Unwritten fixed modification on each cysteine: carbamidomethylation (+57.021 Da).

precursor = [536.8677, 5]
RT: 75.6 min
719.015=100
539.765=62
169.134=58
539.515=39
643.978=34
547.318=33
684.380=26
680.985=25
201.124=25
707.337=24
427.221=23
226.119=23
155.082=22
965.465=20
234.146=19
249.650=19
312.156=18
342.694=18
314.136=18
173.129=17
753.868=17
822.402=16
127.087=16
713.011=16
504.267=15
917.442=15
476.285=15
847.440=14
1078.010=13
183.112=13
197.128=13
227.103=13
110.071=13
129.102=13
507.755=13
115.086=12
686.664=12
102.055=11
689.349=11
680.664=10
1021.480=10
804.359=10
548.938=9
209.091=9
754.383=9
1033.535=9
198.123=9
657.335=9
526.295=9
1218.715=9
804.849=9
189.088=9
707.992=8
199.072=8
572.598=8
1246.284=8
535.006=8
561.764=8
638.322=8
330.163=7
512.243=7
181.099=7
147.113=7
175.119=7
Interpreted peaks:
m/z 175.119: y1 +R
m/z 476.285: y4 +SLT
m/z 547.318: y5 +A
m/z 684.380: y6 +H
m/z 342.694: y6++
m/z 847.440: y7 +Y
m/z 1033.535: y8 +W
m/z 689.349: y11++ +SKE
m/z 753.868: y12++ +E
m/z 822.402: y13++ +H
m/z 965.465: y16++ +TNA
m/z 643.978: y16+++
m/z 686.664: y17+++ +Q
m/z 1078.010: y18++ +P
m/z 719.015: y18+++
m/z 201.124: b2 +LS
m/z 330.163: b3 +E
m/z 427.221: b4 +P
m/z 526.295: b5 +V
m/z 917.442: b16++
m/z 183.112: b2-H2O
m/z 312.156: b3-H2O
m/z 173.129: a2
m/z 169.134: internal PV-CO
m/z 197.128: internal PV
m/z 198.123: internal PQ-CO
m/z 209.091: internal EP-H2O
m/z 226.119: internal PQ
m/z 227.103: internal EP
m/z 314.136: internal SEP
m/z 512.243: internal PQTNA
m/z 102.055: imm(E)
m/z 110.071: imm(H)
Candidate: LSEPVPQTNAHESKEWYHASLTR 99%
Formula: C118H178N34O38; Calculated mass: 2679.3041 Da; Precursor error: -0.7 ppm; Source protein: 1-phosphatidylinositol 4,5-bisphosphate phosphodiesterase gamma-1 (PLCG1, P19174); Species: Homo sapiens; Neutral mass: 2679.302 Da; Residues whose order the peaks leave open: L1-S2, T8-A10, S13-E15, S20-T22

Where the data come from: Sampled organism(s): Homo sapiens. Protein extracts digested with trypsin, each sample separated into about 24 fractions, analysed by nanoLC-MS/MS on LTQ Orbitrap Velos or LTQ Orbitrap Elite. Digestion was done with trypsin. The fragments were produced by HCD.